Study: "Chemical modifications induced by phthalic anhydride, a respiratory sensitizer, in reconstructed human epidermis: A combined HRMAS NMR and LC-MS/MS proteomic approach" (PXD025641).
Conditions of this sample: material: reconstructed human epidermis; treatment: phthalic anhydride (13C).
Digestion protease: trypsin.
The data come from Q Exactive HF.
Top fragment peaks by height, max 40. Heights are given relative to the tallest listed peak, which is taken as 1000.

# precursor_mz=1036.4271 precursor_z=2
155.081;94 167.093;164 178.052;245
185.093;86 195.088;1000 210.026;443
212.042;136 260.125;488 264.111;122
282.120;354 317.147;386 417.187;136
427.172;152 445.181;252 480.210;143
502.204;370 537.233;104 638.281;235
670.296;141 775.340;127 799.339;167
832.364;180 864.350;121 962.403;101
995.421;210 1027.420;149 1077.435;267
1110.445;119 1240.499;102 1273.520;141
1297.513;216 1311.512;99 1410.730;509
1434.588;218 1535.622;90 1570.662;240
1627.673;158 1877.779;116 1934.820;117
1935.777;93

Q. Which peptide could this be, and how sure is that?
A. HGSYGPAEYDYGHTGYGPSG (0.99)

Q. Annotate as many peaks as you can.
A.
- 260.125: y3
- 317.147: y4
- 480.210: y5
- 537.233: y6
- 638.281: y7
- 775.340: y8
- 832.364: y9
- 995.421: y10
- 1110.445: y11
- 1273.520: y12
- 1570.662: y15
- 1627.673: y16
- 1877.779: y18
- 195.088: b2
- 282.120: b3
- 445.181: b4
- 502.204: b5
- 670.296: b7
- 799.339: b8
- 962.403: b9
- 1077.435: b10
- 1240.499: b11
- 1297.513: b12
- 1434.588: b13
- 1535.622: b14
- 264.111: b3-H2O
- 427.172: b4-H2O
- 167.093: a2
- 417.187: a4
- 1027.420: parent-H2O^2+
- 155.081: int(GP)
- 185.093: int(PS)

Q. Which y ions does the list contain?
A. y3, y4, y5, y6, y7, y8, y9, y10, y11, y12, y15, y16 and y18.

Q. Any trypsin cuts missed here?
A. It has none.

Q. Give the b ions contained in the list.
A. b2, b3, b4, b5, b7, b8, b9, b10, b11, b12, b13 and b14.